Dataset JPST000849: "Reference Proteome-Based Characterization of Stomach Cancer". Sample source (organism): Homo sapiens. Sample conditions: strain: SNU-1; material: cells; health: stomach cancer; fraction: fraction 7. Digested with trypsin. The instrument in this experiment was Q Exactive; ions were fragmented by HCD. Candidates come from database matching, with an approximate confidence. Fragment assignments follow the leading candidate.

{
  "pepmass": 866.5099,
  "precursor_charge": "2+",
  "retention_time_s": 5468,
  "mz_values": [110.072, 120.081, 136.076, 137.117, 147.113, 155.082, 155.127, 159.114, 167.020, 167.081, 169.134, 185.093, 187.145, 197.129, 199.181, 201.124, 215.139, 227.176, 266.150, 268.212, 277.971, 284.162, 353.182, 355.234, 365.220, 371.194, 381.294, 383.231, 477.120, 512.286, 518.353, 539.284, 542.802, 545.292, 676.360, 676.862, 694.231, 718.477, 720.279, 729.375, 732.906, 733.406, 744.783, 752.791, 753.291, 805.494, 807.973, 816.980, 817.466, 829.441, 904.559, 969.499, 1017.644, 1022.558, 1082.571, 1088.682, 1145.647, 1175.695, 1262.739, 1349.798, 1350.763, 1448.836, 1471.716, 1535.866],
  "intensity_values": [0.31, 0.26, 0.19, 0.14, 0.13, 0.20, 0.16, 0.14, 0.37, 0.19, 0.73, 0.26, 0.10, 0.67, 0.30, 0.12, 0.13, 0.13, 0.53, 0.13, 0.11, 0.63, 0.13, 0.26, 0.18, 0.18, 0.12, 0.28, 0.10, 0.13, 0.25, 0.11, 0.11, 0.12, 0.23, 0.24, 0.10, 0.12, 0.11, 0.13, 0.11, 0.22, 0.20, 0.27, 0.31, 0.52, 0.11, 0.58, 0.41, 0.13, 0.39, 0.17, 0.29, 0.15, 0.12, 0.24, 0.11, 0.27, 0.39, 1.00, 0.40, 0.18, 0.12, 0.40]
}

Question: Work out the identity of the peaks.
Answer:
y1: 155.127
y2: 268.212
y3: 381.294
y4: 518.353
y6: 718.477
y7: 805.494
y8: 904.559
y9: 1017.644
y10: 1088.682
y12: 1262.739
y13: 1349.798
y14: 1448.836
y15: 1535.866
y16++: 816.980
b2: 197.129
b3: 284.162
b4: 383.231
b14++: 676.360
b15++: 732.906
y1-H2O: 137.117
y16-H2O++: 807.973
b3-H2O: 266.150
b4-H2O: 365.220
b6-H2O: 539.284
a2: 169.134
a4: 355.234
int(PS-H2O): 167.081
int(PS): 185.093
int(LL-CO): 199.181
int(SL): 201.124
int(LL): 227.176
int(PSVS): 371.194
immonium H: 110.072
b14++ 13C: 676.862

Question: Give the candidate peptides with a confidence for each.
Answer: VPSVSSSALVSSLHLLK[+8.0142] (very high, 99%)